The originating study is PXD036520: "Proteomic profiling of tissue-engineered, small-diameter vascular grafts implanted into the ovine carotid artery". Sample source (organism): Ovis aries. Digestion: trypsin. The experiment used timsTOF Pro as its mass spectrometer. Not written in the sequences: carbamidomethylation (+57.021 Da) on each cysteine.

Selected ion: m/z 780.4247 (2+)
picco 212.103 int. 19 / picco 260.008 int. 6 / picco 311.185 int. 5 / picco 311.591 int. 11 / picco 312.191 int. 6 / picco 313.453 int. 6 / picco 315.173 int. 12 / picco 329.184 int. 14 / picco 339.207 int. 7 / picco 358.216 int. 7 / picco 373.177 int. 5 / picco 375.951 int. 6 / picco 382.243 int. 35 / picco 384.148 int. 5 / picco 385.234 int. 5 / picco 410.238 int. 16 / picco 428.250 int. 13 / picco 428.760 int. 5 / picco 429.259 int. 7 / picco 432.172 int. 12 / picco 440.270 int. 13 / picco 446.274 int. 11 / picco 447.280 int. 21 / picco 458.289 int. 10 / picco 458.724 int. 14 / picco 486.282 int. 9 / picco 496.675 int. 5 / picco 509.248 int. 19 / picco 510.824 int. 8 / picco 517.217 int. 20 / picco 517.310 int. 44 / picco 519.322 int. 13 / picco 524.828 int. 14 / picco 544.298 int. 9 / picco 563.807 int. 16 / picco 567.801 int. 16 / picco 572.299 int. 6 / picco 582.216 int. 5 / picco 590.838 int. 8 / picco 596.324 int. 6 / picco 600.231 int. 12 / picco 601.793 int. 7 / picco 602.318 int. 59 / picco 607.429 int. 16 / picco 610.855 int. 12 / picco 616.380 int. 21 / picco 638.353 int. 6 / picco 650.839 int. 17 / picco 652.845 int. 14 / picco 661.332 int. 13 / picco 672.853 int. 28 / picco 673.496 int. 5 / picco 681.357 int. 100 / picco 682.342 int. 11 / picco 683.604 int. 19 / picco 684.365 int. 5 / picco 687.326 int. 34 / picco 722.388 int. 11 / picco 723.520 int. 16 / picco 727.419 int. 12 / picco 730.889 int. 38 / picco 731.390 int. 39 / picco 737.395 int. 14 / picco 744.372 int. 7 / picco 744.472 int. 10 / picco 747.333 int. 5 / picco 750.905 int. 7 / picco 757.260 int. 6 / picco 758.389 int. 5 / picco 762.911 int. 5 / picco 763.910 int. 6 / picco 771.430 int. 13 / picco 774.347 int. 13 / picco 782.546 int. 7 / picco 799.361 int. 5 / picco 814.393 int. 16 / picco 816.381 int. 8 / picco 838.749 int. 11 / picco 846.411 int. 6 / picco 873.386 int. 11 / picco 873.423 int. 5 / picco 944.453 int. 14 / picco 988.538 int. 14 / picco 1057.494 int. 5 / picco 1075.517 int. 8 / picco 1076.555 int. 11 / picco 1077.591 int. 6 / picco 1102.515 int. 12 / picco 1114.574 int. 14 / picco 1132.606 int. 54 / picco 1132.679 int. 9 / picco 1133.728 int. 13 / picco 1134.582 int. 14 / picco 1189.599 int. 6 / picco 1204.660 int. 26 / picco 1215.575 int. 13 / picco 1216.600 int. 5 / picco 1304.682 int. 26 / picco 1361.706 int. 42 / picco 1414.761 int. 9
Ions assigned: y3 +WLK (446.274), y4 +A (517.310), y5 +V (616.380), y6 +K (744.472), y8 +DE (988.538), y10 +GS (1132.606), y11++ +A (602.318), y12 +T (1304.682), y12++ (652.845), y13 +G (1361.706), y13++ (681.357), y14++ +V (730.889), b5 (428.250), b7 +GS (572.299), b8 +D (687.326), b9 +E (816.381), b10 +K (944.453), b12 +VA (1114.574), b13++ +W (650.839), y13-NH3++ (672.853), y14-NH3++ (722.388), b4-H2O (339.207), b5-H2O (410.238), parent-H2O++ (771.430), y14++ 13C (731.390)
Peptide matches:
#1 VVGTAGSDEKVAWLK [almost certain, 99%]
Elemental formula: C70H114N18O22
Precursor mass error: -0.4 ppm
Share of listed intensity explained: 46%
Bond coverage: 12 of 14
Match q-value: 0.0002
Residues whose order the peaks leave open: G6-S7, L14-K15